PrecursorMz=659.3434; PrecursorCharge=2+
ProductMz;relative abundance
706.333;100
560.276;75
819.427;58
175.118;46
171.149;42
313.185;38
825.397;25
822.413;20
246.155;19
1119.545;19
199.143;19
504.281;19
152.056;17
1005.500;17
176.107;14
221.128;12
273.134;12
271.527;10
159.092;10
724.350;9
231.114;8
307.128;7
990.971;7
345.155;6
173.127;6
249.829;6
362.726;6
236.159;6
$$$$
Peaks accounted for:
175.12,y1 +R
504.28,y4 +ISE
706.33,y6 +SD
819.43,y7 +I
1005.50,y8 +W
1119.55,y9 +N
560.28,y9^2
199.14,b2 +VV
313.19,b3 +N
345.16,y6-NH3^2
171.15,a2
159.09,Imm-W
Match: VVNWISDISER
Posterior probability: 99%
Modified residues: none
Formula: C58H92N16O19
Monoisotopic mass: 1316.6725 Da
Precursor mass error: -0.2 ppm
Intensity explained: 71%
Cleavages seen: 6 of 10
Source protein: Malonyl-CoA decarboxylase, mitochondrial (mlcd-1, Q20048)
Residues: 314-324
Observed mass: 1316.672 Da
Residues whose order the peaks leave open: S6-D7, I8-E10

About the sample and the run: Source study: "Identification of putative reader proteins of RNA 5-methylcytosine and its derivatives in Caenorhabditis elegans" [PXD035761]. The biological source of the sample is Caenorhabditis elegans. Sample details: material: whole worm lysate, RNA bait pulldown; time: gravid adult; medium: NGM plates with E. coli HB101. The digestion used trypsin. Spectra were acquired on Q Exactive. These are deconvoluted peaks, so an ion of higher charge, the precursor included, can appear at its 1+ m/z.